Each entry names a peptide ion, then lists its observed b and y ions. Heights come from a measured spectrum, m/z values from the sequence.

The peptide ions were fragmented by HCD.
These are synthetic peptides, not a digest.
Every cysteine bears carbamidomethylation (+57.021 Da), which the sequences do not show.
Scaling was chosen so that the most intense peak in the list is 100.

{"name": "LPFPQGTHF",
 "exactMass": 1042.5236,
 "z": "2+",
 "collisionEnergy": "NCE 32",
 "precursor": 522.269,
 "mz": [166.0863,211.1441,303.1452,343.6665,358.2125,404.1928,417.2007,461.2143,465.7271,589.2729,686.3256,741.3930,833.3940,878.4519,930.4468],
 "int": [8,23,10,28,7,2,8,11,15,4,100,3,21,2,9],
 "annotation": ["y1","b2","y2","y6^2","b3","y3","y7^2","y4","y8^2","y5","y6","b7","y7","b8","y8"]}

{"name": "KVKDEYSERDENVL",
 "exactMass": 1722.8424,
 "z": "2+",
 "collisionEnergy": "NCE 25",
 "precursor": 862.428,
 "mz": [228.1707,231.1703,356.2656,471.2926,474.2558,568.2908,600.3351,625.8042,690.3255,745.3839,747.3470,748.8468,763.3985,796.8812,798.3810,850.4305,874.4265,961.4585,979.4731,1124.5219,1250.6012,1253.5645,1368.5914,1496.6864],
 "int": [6,2,10,13,3,2,5,4,9,6,20,39,7,100,20,3,3,8,5,8,3,14,9,2],
 "annotation": ["b2","y2","b3","b4","y4","b9^2","b5","b10^2","b11^2","y6","b12^2","y12^2","b6","b13^2","y13^2","b7","y7","y8","b8","y9","b10","y10","y11","y12"]}

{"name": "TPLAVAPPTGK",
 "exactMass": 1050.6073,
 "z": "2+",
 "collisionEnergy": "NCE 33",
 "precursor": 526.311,
 "mz": [147.1128,199.1077,204.1343,250.1474,305.1819,312.1918,383.2289,402.2347,475.7871,482.2973,499.2875,553.3344,570.3246,669.3930,740.4301,853.5142],
 "int": [2,19,5,2,2,19,20,10,13,7,100,5,37,23,40,18],
 "annotation": ["y1","b2","y2","y5^2","y3","b3","b4","y4","y10^2","b5","y5","b6","y6","y7","y8","y9"]}

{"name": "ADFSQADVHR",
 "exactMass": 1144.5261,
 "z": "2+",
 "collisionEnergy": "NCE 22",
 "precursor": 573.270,
 "mz": [175.1190,187.0713,312.1779,334.1397,363.1881,406.7041,411.2463,421.1718,480.2383,526.2732,537.7518,549.2303,597.3104,620.2675,725.3689,735.2944,812.4009,834.3629,959.4694,971.4218],
 "int": [13,7,18,14,3,21,14,10,100,25,18,10,46,7,23,6,31,4,6,8],
 "annotation": ["y1","b2","y2","b3","y6^2","y7^2","y3","b4","y8^2","y4","y9^2","b5","y5","b6","y6","b7","y7","b8","y8","b9"]}

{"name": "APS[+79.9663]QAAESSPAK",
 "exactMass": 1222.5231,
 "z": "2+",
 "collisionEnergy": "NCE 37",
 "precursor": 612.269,
 "mz": [147.1128,169.0972,218.1499,315.2027,336.0955,345.1768,402.2347,464.1541,489.2667,535.1912,576.7502,606.2283,618.3093,689.3464,735.2709,760.3835,888.4421,1055.4406],
 "int": [30,29,14,99,7,1,28,6,49,7,16,3,42,100,4,80,16,11],
 "annotation": ["y1","b2","y2","y3","b3","y7^2","y4","b4","y5","b5","y11^2","b6","y6","y7","b7","y8","y9","y10"]}

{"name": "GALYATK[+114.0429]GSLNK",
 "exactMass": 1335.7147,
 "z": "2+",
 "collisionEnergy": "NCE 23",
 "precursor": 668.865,
 "mz": [147.1128,242.1499,261.1557,374.2398,405.2133,461.2718,476.2504,518.2933,548.2933,577.2980,604.8353,640.3539,760.4312,819.4359,861.4789,876.4574,932.5160,963.4894,1076.5735,1095.5793,1190.6165],
 "int": [13,46,23,8,25,11,27,50,66,12,42,11,29,30,74,10,100,7,18,56,13],
 "annotation": ["y1","b3","y2","y3","b4","y4","b5","y5","y9^2","b6","y10^2","y11^2","y6","b7","y7","b8","y8","b9","b10","y9","b11"]}

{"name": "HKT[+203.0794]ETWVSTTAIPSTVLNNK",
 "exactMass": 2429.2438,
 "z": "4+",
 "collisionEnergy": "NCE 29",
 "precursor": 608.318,
 "mz": [147.1128,261.1557,266.1612,375.1987,436.7455,488.2827,493.2875,586.7828,587.3511,615.3073,688.3988,723.3490,775.4308,872.4836,985.5677,1056.6047,1157.6525,1345.7322],
 "int": [1,3,2,8,52,13,4,4,5,1,7,2,10,100,8,6,2,2],
 "annotation": ["y1","y2","b2","y3","y8^2","y4","y9^2","b8^2","y5","b15^3","y6","b11^2","y7","y8","y9","y10","y11","y13"]}

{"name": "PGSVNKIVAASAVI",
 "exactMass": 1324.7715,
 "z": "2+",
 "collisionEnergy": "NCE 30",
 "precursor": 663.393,
 "mz": [132.1019,155.0815,231.1703,242.1135,341.1819,433.7584,455.2249,460.2766,469.2769,512.7929,531.3137,548.3115,583.3198,597.8457,696.4039,795.4723,866.5094,937.5466,1024.5786,1095.6157,1194.6841],
 "int": [14,6,70,7,12,11,16,7,26,74,6,100,23,17,27,39,25,32,19,88,17],
 "annotation": ["y1","b2","y2","b3","b4","b9^2","b5","y5","b10^2","b11^2","y6","b12^2","b6","b13^2","b7","b8","b9","b10","b11","b12","b13"]}

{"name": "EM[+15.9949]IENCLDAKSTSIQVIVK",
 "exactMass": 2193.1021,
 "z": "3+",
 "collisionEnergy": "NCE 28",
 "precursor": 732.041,
 "mz": [147.1128,246.1812,277.0853,359.2653,390.1693,551.8452,587.3637,644.8772,701.4192,781.4346,786.5084,838.4560,887.5560,902.9773,959.5193,974.5881,1173.7201],
 "int": [14,14,27,11,5,11,24,14,14,38,14,89,11,92,100,27,5],
 "annotation": ["y1","y2","b2","y3","b3","y10^2","y11^2","y12^2","y13^2","y14^2","y7","y15^2","y8","y16^2","y17^2","y9","y11"]}

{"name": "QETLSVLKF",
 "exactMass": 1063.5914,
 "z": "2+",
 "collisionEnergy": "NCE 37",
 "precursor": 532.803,
 "mz": [166.0863,258.1085,294.1812,359.1561,407.2653,450.2635,472.2402,506.3337,559.2722,593.3657,706.4498,807.4974,936.5400],
 "int": [25,17,100,8,29,7,2,8,2,36,6,7,1],
 "annotation": ["y1","b2","y2","b3","y3","b8^2","b4","y4","b5","y5","y6","y7","y8"]}

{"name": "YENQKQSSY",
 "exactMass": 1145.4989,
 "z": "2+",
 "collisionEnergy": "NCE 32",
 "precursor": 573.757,
 "mz": [182.0812,269.1132,293.1132,356.1452,396.1878,407.1561,484.2038,535.2147,612.2988,663.3097,740.3574,791.3682,878.4003,965.4323],
 "int": [100,52,23,5,6,16,6,13,45,8,27,25,18,11],
 "annotation": ["y1","y2","b2","y3","b6^2","b3","y4","b4","y5","b5","y6","b6","b7","b8"]}

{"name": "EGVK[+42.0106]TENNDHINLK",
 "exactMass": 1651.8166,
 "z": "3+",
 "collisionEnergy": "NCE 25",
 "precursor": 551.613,
 "mz": [147.1128,187.0713,374.2398,427.2299,484.2514,548.7727,599.2966,624.3828,684.3493,733.8835,762.3943,967.4955],
 "int": [2,2,2,2,9,22,100,2,38,3,3,3],
 "annotation": ["y1","b2","y3","y7^2","y8^2","y9^2","y10^2","y5","y11^2","y12^2","y13^2","y8"]}

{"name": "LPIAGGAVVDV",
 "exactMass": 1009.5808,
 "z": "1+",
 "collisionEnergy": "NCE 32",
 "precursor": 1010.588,
 "mz": [211.1441,233.1132,324.2282,332.1816,395.2653,431.2500,452.2867,509.3082,580.3453,616.3301,679.4138,687.3672,778.4822,893.5091,897.5040],
 "int": [44,4,23,6,34,3,17,23,100,2,85,5,22,20,8],
 "annotation": ["b2","y2","b3","y3","b4","y4","b5","b6","b7","y7","b8","y8","b9","b10","y10"]}

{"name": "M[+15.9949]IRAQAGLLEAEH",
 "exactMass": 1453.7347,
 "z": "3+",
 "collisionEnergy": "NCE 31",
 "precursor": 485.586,
 "mz": [156.0768,261.1267,285.1194,299.6452,308.6654,344.1840,356.1565,372.6947,417.2278,429.2367,485.1991,488.2650,597.8149,598.2831,616.3235,650.3399,654.3569,687.3607,711.3672,744.3821,768.3887,839.4258,857.4662],
 "int": [87,1,19,10,14,12,23,13,2,2,100,4,5,41,15,2,2,6,6,45,8,3,22],
 "annotation": ["y1","b2","y2","y5^2","b5^2","b6^2","y3","b7^2","b3","b8^2","y4","b4","y11^2","y5","b5","b12^2","y12^2","b6","y6","b7","y7","y8","b8"]}